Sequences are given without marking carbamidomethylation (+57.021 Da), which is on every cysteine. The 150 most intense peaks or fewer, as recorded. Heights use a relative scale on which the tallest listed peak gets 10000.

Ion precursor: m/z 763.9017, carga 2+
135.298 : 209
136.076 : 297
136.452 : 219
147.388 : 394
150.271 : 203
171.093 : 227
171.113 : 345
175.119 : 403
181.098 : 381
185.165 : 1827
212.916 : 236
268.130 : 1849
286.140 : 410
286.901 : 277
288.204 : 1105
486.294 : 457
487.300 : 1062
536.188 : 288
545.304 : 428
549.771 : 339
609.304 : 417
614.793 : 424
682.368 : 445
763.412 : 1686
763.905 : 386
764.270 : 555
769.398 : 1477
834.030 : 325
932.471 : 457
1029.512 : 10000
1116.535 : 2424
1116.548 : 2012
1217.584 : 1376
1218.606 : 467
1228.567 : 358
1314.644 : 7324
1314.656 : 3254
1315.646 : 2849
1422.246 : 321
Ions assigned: 1029.512: y8; 1314.644: y11; 1315.646: y11 13C; 1116.548: y9; 268.130: PTS-H2O internal; 185.165: a2; 769.398: y6; 1217.584: y10; 288.204: y2; 932.471: y7; 682.368: y5; 545.304: y4; 609.304: y10++; 286.140: PTS internal; 175.119: y1; 763.905: prec++; 549.771: y9-H2O++; 136.076: immonium Y
Likeliest peptide: IVPTSPYSHQELR [0.99]
Formula: C68H107N19O21
Precursor error: -0.0 ppm
Intensity explained: 70%
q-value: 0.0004
Neutral mass: 1525.789 Da
Specificity: one end was not made by the enzyme

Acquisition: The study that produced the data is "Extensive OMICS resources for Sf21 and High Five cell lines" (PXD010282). The study covers Spodoptera frugiperda and Trichoplusia ni. The sample: strain: High Five; material: cells; extract: tryptic peptides, high pH reversed-phase prefractionated; method: MaxQuant Andromeda peak list, HCD FTMS. Proteins were cut into peptides with trypsin. Where isotope peaks gave a fragment's charge, it was converted to its singly charged m/z.